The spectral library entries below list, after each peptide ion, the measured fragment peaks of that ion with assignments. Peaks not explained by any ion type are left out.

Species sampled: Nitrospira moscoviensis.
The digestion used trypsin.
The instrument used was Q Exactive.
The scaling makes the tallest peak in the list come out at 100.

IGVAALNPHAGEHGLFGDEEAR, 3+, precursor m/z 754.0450
<pre>
  1621.736 = 22 = y15
  1524.685 = 14 = y14
  1387.624 = 63 = y13
  1316.593 = 70 = y12
  1130.522 = 51 = y10
  993.464 = 59 = y9
  960.459 = 16 = y18++
  936.443 = 20 = y8
  925.438 = 13 = y17++ isotope
  924.938 = 11 = y17++
  868.392 = 16 = y16++
  823.356 = 56 = y7
  811.374 = 84 = y15++
  802.374 = 21 = y15-H2O++
  762.841 = 42 = y14++
  694.319 = 27 = y13++
  676.282 = 47 = y6
  629.279 = 19 = internal-PHAGEH
  504.241 = 82 = y4
  492.223 = 15 = internal-PHAGE
  412.256 = 18 = b5
  395.169 = 19 = internal-HAGE
  384.261 = 27 = a5
  375.200 = 17 = y3
  370.210 = 16 = internal-AALN
  349.163 = 12 = internal-NPH
  341.219 = 21 = b4
  313.222 = 13 = a4
  306.155 = 11 = internal-PHA
  299.173 = 69 = internal-ALN
  270.182 = 47 = b3
  256.166 = 11 = internal-AAL
  246.157 = 68 = y2
  242.150 = 18 = internal-VAA
  235.120 = 72 = internal-PH
  228.135 = 74 = internal-LN
  212.104 = 12 = internal-NP
  209.104 = 13 = internal-HA
  207.125 = 18 = internal-PH-CO
  185.128 = 13 = internal-AL
  175.120 = 64 = y1
  171.113 = 100 = b2
  158.092 = 13 = y1-NH3
  157.134 = 16 = internal-AL-CO
  157.097 = 23 = internal-GV
</pre>
Match confidence: 0.99

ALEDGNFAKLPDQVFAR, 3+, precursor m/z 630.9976
<pre>
  1144.646 = 14 = y10
  1073.613 = 17 = y9
  945.515 = 33 = y8
  853.934 = 4 = y15++
  832.433 = 82 = y7
  814.430 = 5 = y7-H2O
  735.384 = 14 = y6
  620.353 = 26 = y5
  492.294 = 6 = y4
  434.168 = 5 = internal-DGNF
  393.224 = 11 = y3
  390.179 = 4 = internal-GNFA
  341.147 = 4 = internal-PDQ
  319.141 = 9 = internal-GNF
  313.224 = 5 = internal-AKL
  287.100 = 10 = internal-DGN
  246.157 = 5 = y2
  185.129 = 30 = b2
  175.119 = 37 = y1
  158.092 = 5 = y1-NH3
  157.134 = 100 = a2
</pre>
Match confidence: 0.99

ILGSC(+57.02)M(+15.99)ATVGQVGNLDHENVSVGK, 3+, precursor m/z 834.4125
<pre>
  1651.827 = 10 = y16
  1552.771 = 20 = y15
  1367.695 = 10 = y13
  1268.632 = 34 = y12
  984.480 = 17 = y9
  869.450 = 25 = y8
  776.896 = 10 = y15++
  768.378 = 10 = y15-NH3++
  739.369 = 7 = y14-H2O++
  732.398 = 15 = y7
  634.822 = 12 = y12++
  603.352 = 10 = y6
  390.235 = 39 = y4
  379.113 = 11 = internal-C(+57.02)M(+15.99)A
  308.074 = 13 = internal-C(+57.02)M(+15.99)
  305.093 = 11 = internal-GSC(+57.02)
  303.204 = 22 = y3
  287.081 = 14 = internal-GSC(+57.02)-H2O
  285.157 = 13 = internal-VGQ
  284.199 = 10 = b3
  227.176 = 42 = b2
  219.080 = 11 = internal-M(+15.99)A
  204.135 = 66 = y2
  201.123 = 9 = internal-TV
  199.181 = 100 = a2
  187.109 = 7 = y2-NH3
  186.124 = 20 = y2-H2O
  186.088 = 18 = internal-GQ
  173.128 = 9 = internal-TV-CO
  173.093 = 8 = internal-AT
</pre>
Match confidence: 0.99

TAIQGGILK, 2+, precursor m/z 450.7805
<pre>
  728.468 = 5 = y7
  615.385 = 7 = y6
  598.358 = 7 = y6-NH3
  487.325 = 10 = y5
  430.304 = 1 = y4
  356.193 = 5 = internal-IQGG
  341.220 = 2 = internal-GGIL
  286.177 = 1 = b3
  260.197 = 8 = y2
  243.110 = 2 = internal-QGG
  242.188 = 1 = y2-H2O
  242.150 = 4 = internal-IQ
  228.135 = 6 = internal-GGI
  227.176 = 1 = internal-IL
  186.088 = 1 = internal-QG
  185.129 = 4 = internal-AI
  173.093 = 24 = b2
  157.134 = 10 = internal-AI-CO
  147.113 = 11 = y1
  145.098 = 40 = a2
  130.087 = 5 = y1-NH3
  129.103 = 22 = y1-H2O
  101.072 = 12 = imm Q
  86.097 = 100 = imm L/I
  84.082 = 8 = imm K-NH3
  84.045 = 5 = imm Q-NH3
  74.061 = 13 = a1
</pre>
Match confidence: 0.99